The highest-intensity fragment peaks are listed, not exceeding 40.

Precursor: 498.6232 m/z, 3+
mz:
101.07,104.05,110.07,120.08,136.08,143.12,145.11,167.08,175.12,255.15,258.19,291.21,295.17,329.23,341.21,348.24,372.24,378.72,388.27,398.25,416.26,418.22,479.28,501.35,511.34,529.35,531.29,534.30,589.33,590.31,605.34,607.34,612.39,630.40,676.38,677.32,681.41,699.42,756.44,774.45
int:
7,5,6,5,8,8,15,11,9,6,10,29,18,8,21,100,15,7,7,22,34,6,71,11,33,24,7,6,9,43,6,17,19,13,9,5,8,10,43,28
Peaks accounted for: 348.24: y2; 479.28: y3; 590.31: y4-17; 756.44: b7-18; 416.26: b3; 511.34: b4-18; 291.21: y1; 774.45: b7; 529.35: b4; 398.25: b3-18; 612.39: b5-18; 607.34: y4; 145.11: tag ion; 630.40: b5; 501.35: a4; 699.42: b6-18; 258.19: b1; 589.33: y4-18; 329.23: b2; 388.27: a3; 101.07: imm(Q); 531.29: y9-17(2+); 104.05: imm(M)
Assignment: (itraq4)-IASLTSGLQMGK(itraq4)
Reliability: confident
Molecular formula: C59[13C]6H116N16[15N]2O19S
Theoretical neutral mass: 1492.8527 Da
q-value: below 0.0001
Source protein: Sodium/potassium-transporting ATPase subunit alpha-4 (Atp1a4, Q9WV27)
Residues: 280-291
Protein's organism: Mus musculus
Measured neutral mass: 1492.848 Da

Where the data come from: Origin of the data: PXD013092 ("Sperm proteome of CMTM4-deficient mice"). Species of origin: Mus musculus. Experimental condition: material: sperm; itraq mix: Cmtm4 knockout and wild type. enzyme=trypsin. Spectrometer: Q Exactive.